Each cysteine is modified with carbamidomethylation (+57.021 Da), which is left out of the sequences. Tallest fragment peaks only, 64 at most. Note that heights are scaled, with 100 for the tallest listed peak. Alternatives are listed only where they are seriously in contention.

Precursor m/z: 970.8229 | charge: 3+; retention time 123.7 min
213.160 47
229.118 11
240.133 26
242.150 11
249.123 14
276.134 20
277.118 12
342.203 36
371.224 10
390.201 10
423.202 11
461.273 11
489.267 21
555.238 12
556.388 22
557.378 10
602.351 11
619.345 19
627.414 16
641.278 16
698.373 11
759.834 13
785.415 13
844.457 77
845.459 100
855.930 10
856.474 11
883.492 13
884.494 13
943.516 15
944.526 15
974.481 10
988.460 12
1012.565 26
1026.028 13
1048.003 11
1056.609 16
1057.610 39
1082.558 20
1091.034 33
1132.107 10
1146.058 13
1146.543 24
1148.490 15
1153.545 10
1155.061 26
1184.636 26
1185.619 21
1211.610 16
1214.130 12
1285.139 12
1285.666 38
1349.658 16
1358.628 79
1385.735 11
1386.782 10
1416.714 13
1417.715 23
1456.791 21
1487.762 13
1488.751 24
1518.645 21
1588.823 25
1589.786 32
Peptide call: IVEFLQSFDEITAMTGDGVNDAPALKK at M+1
Estimated confidence: 0.30
Other possibilities: IVEFLQ(+0.98)SFDEITAMTGDGVNDAPALKK (prob. 0.25); something unlisted (prob. 0.45)
The extra dalton could be deamidation or an isotope peak.
Observed mass: 2909.447 Da (M+1 peak)
Annotated peaks for the first candidate:
213.160 → b2
1285.666 → y13
342.203 → b3
240.133 → internal APA
1184.636 → y12
1012.565 → y10
1588.823 → y16
1417.715 → y14 isotope
556.388 → y5
489.267 → b4
627.414 → y6
1416.714 → y14
1487.762 → y15
1146.058 → y22-NH3 2+
461.273 → a4
856.474 → y8
602.351 → b5
390.201 → internal EFL

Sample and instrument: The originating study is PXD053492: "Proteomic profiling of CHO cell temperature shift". The sample analysed here came from Cricetulus griseus. Recorded for this sample: strain: CHO-K1 (monoclonal antibody producing); material: cells; medium: SFM-II; treatment: temperature shift to 31 °C. Enzyme used for proteolysis: trypsin. Mass spectrometer: Orbitrap Eclipse. Fragmentation method: HCD.